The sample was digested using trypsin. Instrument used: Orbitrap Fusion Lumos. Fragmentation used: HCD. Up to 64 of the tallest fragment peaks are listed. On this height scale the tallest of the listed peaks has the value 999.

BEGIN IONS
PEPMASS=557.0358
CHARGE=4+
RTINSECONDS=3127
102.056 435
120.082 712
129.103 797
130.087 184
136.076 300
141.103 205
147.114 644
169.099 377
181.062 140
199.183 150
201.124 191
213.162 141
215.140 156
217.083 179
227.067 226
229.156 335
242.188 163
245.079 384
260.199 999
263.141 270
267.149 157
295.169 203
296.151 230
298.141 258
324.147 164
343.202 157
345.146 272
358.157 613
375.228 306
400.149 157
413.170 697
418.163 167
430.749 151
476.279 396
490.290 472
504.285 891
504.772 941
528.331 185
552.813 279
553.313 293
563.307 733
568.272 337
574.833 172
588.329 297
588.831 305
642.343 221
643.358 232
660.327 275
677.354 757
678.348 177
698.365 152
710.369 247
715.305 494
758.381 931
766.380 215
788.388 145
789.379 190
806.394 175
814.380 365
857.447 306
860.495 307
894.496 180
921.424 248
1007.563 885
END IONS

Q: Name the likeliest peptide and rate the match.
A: LKDKVEFFPAEDENSTDIK
Confidence: firm
Other contenders: nothing close

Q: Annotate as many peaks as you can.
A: 102.056 = E immonium, 120.082 = F immonium, 129.103 = y1-H2O, 130.087 = y1-NH3, 141.103 = internal PA-CO, 147.114 = y1, 169.099 = internal PA, 217.083 = internal TD, 227.067 = internal ED-H2O, 242.188 = b2, 245.079 = internal ED, 260.199 = y2, 298.141 = internal PAE, 343.202 = internal DKV, 375.228 = y3, 413.170 = internal PAED, 418.163 = internal NSTD, 430.749 = b7^2, 476.279 = y4, 504.285 = b8^2, 552.813 = b9^2, 553.313 = b9^2 M+1, 563.307 = y5, 588.329 = b10^2, 588.831 = b10^2 M+1, 660.327 = y6-NH3, 677.354 = y6, 710.369 = b12^2, 766.380 = b13-NH3^2, 788.388 = y7-H2O, 789.379 = y7-NH3, 806.394 = y7, 860.495 = b7, 921.424 = y8, 1007.563 = b8

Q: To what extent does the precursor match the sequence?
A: From the calculated m/z, 557.0298, an error of +10.8 ppm follows.

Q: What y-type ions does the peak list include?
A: y1, y2, y3, y4, y5, y6, y7 and y8.

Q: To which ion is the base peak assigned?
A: m/z 260.199 is identified as y2, representing the last 2 residues (IK), charge 1+.

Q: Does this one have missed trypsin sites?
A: Cleavage did not occur after K2 and K4; the total is 2.